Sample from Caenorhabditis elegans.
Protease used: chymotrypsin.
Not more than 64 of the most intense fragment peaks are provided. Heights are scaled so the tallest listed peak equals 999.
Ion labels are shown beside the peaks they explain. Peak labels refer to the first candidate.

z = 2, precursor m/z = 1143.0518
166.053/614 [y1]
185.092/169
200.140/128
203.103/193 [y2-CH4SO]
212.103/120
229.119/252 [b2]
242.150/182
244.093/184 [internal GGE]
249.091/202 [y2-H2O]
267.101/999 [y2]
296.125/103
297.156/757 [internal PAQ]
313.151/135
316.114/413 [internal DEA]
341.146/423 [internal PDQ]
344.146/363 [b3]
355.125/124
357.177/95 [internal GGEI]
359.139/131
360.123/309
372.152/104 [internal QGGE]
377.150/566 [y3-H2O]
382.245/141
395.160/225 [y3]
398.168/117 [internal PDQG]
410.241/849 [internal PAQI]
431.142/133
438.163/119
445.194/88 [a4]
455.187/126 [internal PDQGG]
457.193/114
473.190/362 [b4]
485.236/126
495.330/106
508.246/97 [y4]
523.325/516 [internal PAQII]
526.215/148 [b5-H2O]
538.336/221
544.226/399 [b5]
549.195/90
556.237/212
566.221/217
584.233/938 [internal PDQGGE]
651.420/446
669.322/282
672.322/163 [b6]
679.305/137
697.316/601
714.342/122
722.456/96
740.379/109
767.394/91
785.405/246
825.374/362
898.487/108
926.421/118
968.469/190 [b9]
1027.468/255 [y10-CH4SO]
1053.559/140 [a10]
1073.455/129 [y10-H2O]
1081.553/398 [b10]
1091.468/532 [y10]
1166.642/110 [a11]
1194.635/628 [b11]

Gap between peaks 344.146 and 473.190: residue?
The gap is 129.044, which matches glutamate (E), residue mass 129.043.

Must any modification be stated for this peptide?
Affirmative: oxidation on M21.

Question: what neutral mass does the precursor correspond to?
The neutral mass is 2284.089 Da, from (m/z − 1.00728) × 2.

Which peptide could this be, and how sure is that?
DLDEAKPAQIIPDQGGEIQTM[Oxidation] (prob. 99%)

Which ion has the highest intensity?
Peak m/z 267.101 -> y2: the last 2 residues (TM), charge 1+.

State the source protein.
WD_REPEATS_REGION domain-containing protein (pwp-1, Q9NAQ2), residues 275 to 295.